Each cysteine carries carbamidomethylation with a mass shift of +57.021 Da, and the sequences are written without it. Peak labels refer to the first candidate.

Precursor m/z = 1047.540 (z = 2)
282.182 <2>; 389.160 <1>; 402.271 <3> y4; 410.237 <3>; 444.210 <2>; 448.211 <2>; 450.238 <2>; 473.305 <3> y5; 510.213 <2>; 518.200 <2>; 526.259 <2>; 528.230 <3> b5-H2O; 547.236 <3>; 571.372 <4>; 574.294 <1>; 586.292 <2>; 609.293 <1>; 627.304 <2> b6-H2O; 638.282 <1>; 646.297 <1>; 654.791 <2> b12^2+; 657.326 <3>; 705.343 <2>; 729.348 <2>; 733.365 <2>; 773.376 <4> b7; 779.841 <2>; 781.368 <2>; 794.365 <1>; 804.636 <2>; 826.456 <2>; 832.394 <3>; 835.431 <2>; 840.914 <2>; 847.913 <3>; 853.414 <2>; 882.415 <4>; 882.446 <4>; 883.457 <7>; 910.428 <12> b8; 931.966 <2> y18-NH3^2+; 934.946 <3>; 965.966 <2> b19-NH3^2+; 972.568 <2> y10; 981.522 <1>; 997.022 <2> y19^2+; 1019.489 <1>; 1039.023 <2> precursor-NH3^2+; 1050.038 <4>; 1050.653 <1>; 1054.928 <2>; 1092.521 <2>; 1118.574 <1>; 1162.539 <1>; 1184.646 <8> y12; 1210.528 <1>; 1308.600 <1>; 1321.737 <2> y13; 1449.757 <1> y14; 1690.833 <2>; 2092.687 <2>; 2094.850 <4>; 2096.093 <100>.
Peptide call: TIDDTVQHPDGEVTIAVVGK
How sure: high
Modifications: none
Molecular formula: C90H148N24O33
Calculated mass: 2093.0641 Da
Intensity explained: 20%
Organism: Caulobacter vibrioides
Measured neutral mass: 2093.065 Da
Stretches of unproven order: I2-V6, P9-D10, G11-E12, V13-I15, V17-K20

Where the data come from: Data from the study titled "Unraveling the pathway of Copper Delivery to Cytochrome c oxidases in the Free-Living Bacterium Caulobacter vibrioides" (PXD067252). Sampled organism(s): Caulobacter vibrioides NA1000. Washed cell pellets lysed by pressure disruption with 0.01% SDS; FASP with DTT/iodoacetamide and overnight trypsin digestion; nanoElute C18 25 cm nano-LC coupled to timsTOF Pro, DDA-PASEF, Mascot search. Experimental condition: strain: NA1000; material: whole cells. The protease here was trypsin. Mass spectrometer: timsTOF Pro.